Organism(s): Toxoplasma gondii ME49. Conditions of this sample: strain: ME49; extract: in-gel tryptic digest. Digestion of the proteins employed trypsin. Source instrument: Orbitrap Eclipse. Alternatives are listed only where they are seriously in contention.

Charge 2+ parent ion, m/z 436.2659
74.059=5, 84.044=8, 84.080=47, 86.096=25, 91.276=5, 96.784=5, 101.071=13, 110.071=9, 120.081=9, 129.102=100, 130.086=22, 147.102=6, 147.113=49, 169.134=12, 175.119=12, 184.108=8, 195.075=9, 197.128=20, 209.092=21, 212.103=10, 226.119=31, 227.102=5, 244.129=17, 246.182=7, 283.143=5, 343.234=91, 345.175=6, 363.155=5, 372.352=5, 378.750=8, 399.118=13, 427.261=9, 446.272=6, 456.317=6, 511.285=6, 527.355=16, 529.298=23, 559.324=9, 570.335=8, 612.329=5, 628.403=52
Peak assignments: y_1 +K 147.113, y_2 +V 246.182, y_3 +P 343.234, y_4 +I 456.317, y_5 +A 527.355, y_6 +T 628.403, y_7 2+ +K 378.750, b_2 +DK 244.129, b_3 +T 345.175, b_5 +AI 529.298, y_1-H2O 129.102, y_1-NH3 130.086, b_2-H2O 226.119, b_2-NH3 227.102, b_5-H2O 511.285, prec-H2O 2+ 427.261, internal-PV-CO 169.134, internal-PV 197.128, imm. T 74.059, imm. K-NH3 84.080, imm. L/I 86.096
Sequence: DKTAIPVK
Certainty: 99%
Formula: C39H70N10O12 | Calculated mass: 870.5175 Da | Matched intensity: 76% | Bonds covered: 7 of 7 | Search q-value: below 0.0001 | Source protein: Endonuclease/exonuclease/phosphatase family protein (TGME49_293190, A0A125YFF2) | Neutral mass: 870.517 Da